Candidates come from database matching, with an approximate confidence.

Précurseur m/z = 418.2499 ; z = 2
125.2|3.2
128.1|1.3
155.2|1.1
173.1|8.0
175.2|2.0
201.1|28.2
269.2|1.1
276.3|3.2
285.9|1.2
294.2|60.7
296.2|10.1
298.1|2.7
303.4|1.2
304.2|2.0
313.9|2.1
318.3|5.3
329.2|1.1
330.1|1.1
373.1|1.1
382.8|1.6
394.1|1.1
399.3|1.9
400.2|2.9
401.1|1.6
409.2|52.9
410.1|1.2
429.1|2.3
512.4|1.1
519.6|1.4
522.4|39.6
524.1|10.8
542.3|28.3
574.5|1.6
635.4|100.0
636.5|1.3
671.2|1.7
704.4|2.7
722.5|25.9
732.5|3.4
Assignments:
294.2  y2
522.4  y4
635.4  y5
318.3  y5(2+)
722.5  y6
201.1  b2
542.3  b5
276.3  y2-18
704.4  y6-18
296.2  b3-18
524.1  b5-18
173.1  a2
636.5  y5+i
Putative IDs:
#1 LSLLDFK (about even, 50%)
#2 LSIIDFK (about even, 50%)
Leucine and isoleucine cannot be told apart here.

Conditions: organism=Oryza sativa. Recorded for this sample: material: undifferentiated cultured cells; extract: tryptic digest. Protein digestion was performed with trypsin. Measurements were performed with LTQ Orbitrap as the instrument. Fragment tolerance: 0.5 m/z.